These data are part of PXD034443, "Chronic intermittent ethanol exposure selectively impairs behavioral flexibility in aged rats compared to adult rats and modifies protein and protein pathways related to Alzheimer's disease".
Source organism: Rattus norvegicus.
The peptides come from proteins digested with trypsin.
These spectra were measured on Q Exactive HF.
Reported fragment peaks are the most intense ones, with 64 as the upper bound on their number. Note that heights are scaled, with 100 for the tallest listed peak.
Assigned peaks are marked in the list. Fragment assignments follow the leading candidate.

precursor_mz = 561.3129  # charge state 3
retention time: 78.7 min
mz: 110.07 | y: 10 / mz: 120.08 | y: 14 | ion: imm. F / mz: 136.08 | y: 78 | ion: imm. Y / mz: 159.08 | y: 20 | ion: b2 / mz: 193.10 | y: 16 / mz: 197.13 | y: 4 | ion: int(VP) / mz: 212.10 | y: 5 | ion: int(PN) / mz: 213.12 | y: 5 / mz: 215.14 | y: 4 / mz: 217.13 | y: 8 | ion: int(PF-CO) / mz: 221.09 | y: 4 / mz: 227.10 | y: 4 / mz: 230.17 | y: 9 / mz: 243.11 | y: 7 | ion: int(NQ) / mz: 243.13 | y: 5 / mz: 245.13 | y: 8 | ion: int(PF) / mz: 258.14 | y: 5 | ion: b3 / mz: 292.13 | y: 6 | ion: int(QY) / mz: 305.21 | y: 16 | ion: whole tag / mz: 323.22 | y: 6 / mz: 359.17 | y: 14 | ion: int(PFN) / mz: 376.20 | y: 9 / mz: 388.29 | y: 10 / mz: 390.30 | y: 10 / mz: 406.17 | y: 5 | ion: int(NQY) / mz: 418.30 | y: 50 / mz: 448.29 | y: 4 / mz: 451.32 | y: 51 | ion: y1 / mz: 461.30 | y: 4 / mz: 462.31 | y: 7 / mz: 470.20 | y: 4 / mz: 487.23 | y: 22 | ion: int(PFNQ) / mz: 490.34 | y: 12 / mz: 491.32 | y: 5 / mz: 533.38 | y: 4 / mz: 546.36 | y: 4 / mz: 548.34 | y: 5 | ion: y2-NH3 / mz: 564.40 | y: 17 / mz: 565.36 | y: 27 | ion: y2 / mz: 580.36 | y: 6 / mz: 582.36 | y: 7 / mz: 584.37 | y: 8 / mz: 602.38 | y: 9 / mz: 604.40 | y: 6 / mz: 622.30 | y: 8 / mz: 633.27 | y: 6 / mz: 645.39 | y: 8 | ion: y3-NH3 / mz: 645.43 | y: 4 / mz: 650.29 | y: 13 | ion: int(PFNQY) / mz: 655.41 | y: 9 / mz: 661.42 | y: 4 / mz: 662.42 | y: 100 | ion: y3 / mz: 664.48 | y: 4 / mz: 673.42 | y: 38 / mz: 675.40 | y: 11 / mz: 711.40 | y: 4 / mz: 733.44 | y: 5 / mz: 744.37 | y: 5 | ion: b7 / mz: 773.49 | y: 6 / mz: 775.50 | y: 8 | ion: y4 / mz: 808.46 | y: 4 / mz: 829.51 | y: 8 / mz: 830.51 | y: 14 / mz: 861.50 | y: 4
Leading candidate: SAVPFNQYLPNK[+304.2071]
Confidence: 99%
Modifications: a TMTpro tag on K12
Chemical formula: C72[13C]7H121N17[15N]2O21
Precursor error: +0.5 ppm
Explained intensity: 54%
Cleavages seen: 7 of 11
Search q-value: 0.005